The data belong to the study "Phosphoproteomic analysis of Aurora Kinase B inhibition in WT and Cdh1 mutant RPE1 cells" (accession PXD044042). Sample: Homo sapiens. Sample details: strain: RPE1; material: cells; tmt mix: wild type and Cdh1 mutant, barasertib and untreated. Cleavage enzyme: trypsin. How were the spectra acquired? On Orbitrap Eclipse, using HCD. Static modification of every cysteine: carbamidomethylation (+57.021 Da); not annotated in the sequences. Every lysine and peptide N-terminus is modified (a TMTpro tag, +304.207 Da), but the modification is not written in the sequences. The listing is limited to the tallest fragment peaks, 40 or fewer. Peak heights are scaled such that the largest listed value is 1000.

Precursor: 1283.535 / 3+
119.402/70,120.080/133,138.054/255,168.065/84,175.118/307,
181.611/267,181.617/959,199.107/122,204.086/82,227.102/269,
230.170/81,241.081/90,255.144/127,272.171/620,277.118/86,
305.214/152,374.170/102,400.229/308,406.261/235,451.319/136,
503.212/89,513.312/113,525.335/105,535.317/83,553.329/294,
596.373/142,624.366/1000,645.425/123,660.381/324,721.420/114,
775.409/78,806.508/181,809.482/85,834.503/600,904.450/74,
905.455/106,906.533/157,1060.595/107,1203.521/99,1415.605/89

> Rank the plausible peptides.
TFAPLPEFEQEEDDGEVT(+79.97)EDS(+79.97)DEDFIQPR
Chance of being right: 0.99
Competing matches: none close

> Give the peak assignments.
120.080,imm. F
175.118,y1
199.107,int(PE-CO)
227.102,int(PE)
255.144,y2-NH3
272.171,y2
277.118,int(EF)
305.214,cleaved tag
374.170,int(PEF)
400.229,y3
406.261,b1
503.212,int(PEFE)
513.312,y4
525.335,a2
535.317,b2-H2O
553.329,b2
596.373,a3
624.366,b3
660.381,y5
721.420,b4
775.409,y6
806.508,a5
834.503,b5
904.450,y7
1060.595,b7
1203.521,y10-H3PO4

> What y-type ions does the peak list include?
y1, y2, y3, y4, y5, y6 and y7.